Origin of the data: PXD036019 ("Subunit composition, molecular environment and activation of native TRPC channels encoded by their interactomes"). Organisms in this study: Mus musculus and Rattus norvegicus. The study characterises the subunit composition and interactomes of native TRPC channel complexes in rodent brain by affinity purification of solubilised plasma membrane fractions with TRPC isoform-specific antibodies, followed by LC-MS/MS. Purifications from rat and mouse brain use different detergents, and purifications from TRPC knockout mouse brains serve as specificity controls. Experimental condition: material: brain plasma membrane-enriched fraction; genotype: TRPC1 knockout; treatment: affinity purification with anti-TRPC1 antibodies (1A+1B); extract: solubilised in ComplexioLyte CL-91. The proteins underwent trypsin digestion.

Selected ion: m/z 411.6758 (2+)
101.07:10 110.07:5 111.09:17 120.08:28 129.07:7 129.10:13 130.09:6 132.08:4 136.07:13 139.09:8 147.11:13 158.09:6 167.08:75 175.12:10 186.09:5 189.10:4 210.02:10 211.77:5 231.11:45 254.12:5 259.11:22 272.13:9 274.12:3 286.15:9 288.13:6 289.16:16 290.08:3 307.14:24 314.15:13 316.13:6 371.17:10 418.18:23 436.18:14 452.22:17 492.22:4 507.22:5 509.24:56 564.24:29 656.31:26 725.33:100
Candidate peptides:
1. [Gln->pyro-Glu]-QFGAEC[Carbamidomethyl]K | 99%
Mods: cyclisation to pyroglutamate on the N-terminus and carbamidomethylation on C6
Mass error: -0.9 ppm
Share of listed intensity explained: 36%
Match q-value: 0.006
Observed mass: 821.337 Da
Ions assigned:
101.07: Imm-Q
120.08: Imm-F
129.10: y1-H2O
130.09: y1-NH3
147.11: y1
231.11: a2
254.12: y4²⁺
259.11: b2
288.13: a3
307.14: y2
316.13: b3
418.18: y3-H2O
436.18: y3
507.22: y4
564.24: y5